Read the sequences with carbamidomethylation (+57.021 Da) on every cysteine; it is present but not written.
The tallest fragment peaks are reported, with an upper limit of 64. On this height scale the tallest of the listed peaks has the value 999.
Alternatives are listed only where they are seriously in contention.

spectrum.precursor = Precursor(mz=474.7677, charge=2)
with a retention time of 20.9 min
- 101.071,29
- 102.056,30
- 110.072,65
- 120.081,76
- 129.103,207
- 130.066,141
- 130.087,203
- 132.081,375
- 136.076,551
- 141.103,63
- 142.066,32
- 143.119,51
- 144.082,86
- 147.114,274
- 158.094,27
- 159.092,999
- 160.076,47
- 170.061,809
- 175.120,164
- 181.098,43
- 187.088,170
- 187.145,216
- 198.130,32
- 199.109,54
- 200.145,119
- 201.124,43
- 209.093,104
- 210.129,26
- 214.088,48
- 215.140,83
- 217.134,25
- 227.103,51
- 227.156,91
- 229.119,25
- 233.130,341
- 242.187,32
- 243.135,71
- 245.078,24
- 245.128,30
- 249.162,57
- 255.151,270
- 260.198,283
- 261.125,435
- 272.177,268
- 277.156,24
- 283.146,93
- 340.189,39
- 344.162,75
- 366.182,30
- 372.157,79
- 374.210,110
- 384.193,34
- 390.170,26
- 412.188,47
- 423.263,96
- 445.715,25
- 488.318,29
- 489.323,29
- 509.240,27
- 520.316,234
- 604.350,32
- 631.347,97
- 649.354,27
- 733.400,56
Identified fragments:
147.114	y1+ +K
260.198	y2+ +L
423.263	y3+ +Y
520.316	y4+ +P
649.354	y5+ +E
129.103	y1-H2O+
130.087	y1-NH3+
242.187	y2-H2O+
631.347	y5-H2O+
272.177	a2+
340.189	int(IEP)
372.157	int(EPY-H2O)
374.210	int(PYL)
390.170	int(EPY)
102.056	imm(E)
136.076	imm(Y)
159.092	imm(W)
Likeliest peptide: WIEPYLK
Certainty: firm, 99%
Modifications: none
Chemical formula: C48H69N9O11
Calculated monoisotopic mass: 947.5117 Da
Error: +9.7 ppm
Cleavages seen: 5 of 6
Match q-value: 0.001
From protein: succinate dehydrogenase (CLF_109908, G7YJX9)
Residues: 20-26
Species: Clonorchis sinensis
Measured neutral mass: 947.521 Da

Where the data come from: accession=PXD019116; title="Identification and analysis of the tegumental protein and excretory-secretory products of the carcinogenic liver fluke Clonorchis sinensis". Species listed for the study: Rattus norvegicus and Clonorchis sinensis. The sample: time: adult stage. Enzyme used for proteolysis: trypsin. Mass spectrometer: LTQ Orbitrap Elite.